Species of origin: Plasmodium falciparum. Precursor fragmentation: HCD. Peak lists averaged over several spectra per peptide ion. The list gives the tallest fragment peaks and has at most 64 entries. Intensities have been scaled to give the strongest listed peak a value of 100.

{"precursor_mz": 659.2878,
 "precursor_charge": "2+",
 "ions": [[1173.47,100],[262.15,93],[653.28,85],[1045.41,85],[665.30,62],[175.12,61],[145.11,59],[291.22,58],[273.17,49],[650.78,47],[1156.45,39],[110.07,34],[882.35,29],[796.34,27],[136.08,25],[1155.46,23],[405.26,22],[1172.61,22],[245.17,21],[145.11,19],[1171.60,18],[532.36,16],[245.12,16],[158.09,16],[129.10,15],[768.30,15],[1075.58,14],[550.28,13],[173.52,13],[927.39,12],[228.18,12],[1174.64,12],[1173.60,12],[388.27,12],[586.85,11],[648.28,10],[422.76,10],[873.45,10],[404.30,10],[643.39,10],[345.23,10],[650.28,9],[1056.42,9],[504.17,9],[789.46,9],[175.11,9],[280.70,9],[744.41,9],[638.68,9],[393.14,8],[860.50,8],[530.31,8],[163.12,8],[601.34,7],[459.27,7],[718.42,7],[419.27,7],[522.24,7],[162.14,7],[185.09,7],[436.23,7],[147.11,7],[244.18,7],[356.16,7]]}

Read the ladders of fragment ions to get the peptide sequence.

The precursor ion at m/z 659.2878 carries charge 2+, so its neutral mass is 1316.561 Da.

y series from the C-terminal end, starting value H2O + H+ (19.018):
y1 175.12: +156.10 = R
y2 262.15: +87.03 = S
y4 522.24: +260.09 = possibly E + M
y5 653.28: +131.04 = M
y6 768.30: +115.02 = D
y7 882.35: +114.05 = N
y8 1045.41: +163.06 = Y
Difference between MH+ and the last y ion: 272.16 = Q with the terminal +144.10

b-ion ladder, read starting at the N-terminus, from a single proton (1.007):
b1 273.17: +272.16 = Q with the terminal +144.10
b2 436.23: +163.06 = Y
b3 550.28: +114.05 = N
b4 665.30: +115.02 = D
b5 796.34: +131.04 = M
b6 927.39: +131.05 = M
b7 1056.42: +129.03 = E
End of the b ladder to MH+ - H2O: 243.14 = possibly R + S

Peptide matched to the spectrum: [iTRAQ4plex]-QYNDMMESR, computed mass 1316.561 Da.

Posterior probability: 99%
Fragment matches: {"175.12": "y1", "262.15": "y2", "522.24": "y4", "653.28": "y5", "768.30": "y6", "882.35": "y7", "1045.41": "y8", "273.17": "b1", "436.23": "b2", "550.28": "b3", "665.30": "b4", "796.34": "b5", "927.39": "b6", "1056.42": "b7", "158.09": "y1-NH3", "245.12": "y2-NH3", "648.28": "b4-NH3", "245.17": "a1", "650.28": "p-H2O 2+", "650.78": "p-NH3 2+", "393.14": "int(YND)", "136.08": "imm. Y", "145.11": "tag ion"}